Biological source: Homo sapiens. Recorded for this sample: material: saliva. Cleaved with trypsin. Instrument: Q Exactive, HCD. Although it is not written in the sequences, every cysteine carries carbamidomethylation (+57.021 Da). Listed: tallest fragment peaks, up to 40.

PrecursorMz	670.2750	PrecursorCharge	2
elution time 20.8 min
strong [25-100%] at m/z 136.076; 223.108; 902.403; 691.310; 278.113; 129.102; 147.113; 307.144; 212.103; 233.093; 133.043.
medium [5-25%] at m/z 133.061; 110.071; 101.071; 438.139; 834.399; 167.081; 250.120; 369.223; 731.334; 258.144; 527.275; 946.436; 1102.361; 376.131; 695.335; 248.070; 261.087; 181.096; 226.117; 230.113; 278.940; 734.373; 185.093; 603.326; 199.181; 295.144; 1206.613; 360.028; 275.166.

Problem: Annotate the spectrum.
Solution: y1 +K (147.113) | y2 +C (307.144) | y6 (691.310) | y8 +PN (902.403) | b2 +YN (278.113) | b3 +C (438.139) | y1-H2O (129.102) | b2-NH3 (261.087) | a2 (250.120) | Imm-C(cam) (133.043) | Imm-Y (136.076)

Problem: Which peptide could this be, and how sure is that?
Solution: YNCPNPTADCK [confident, 99%]